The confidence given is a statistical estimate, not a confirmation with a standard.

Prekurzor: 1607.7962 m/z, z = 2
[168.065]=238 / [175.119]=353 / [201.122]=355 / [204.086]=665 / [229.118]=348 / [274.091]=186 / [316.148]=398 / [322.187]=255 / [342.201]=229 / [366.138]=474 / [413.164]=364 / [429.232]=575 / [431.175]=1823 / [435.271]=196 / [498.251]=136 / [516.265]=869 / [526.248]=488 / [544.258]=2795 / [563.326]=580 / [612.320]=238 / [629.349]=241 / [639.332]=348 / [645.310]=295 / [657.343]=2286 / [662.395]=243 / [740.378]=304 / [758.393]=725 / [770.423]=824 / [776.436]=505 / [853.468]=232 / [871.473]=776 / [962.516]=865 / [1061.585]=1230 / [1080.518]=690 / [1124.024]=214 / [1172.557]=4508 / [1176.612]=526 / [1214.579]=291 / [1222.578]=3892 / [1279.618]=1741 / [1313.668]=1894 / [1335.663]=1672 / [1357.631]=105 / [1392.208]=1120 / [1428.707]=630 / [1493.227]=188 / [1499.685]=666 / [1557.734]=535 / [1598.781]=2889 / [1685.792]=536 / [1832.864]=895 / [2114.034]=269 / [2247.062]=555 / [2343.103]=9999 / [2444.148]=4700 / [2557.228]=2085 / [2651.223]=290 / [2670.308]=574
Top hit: DLSDIIITPSPVMFQEDHDVWNVQLFR
Confidence in the match: 99%
Also possible: none
PTMs: none
Theoretical neutral mass: 3213.5805 Da
Precursor error: -0.8 ppm
Intensity explained: 53%
Cleavages seen: 23 of 26
Precursor neutral mass: 3213.578 Da
What each peak is: {"y1": 175.12, "a2": 201.12, "b2": 229.12, "b3": 316.15, "y2": 322.19, "int. DII": 342.20, "b4-H2O": 413.16, "int. LSDI": 429.23, "b4": 431.18, "y3": 435.27, "a5": 516.27, "b5-H2O": 526.25, "b5": 544.26, "y4": 563.33, "a6": 629.35, "b6-H2O": 639.33, "b6": 657.34, "y5": 662.40, "b7": 770.42, "y6": 776.44, "b8-H2O": 853.47, "b8": 871.47, "y7": 962.52, "y8": 1061.59, "y17^2+": 1080.52, "y18^2+": 1124.02, "y19^2+": 1172.56, "y9": 1176.61, "y20-NH3^2+": 1214.58, "y21^2+": 1279.62, "y10": 1313.67, "y11": 1428.71, "y12": 1557.73, "parent-H2O^2+": 1598.78, "y13": 1685.79, "y14": 1832.86, "y18": 2247.06}

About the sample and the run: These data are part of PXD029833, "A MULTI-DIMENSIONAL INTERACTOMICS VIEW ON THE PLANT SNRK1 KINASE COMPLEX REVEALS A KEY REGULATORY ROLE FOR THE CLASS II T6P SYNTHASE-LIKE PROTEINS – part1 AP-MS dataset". The analysed material came from Arabidopsis thaliana. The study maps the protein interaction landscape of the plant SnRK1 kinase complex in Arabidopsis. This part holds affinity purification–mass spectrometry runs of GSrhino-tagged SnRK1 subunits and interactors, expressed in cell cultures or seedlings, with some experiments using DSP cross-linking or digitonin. Proteins were subjected to digestion with trypsin.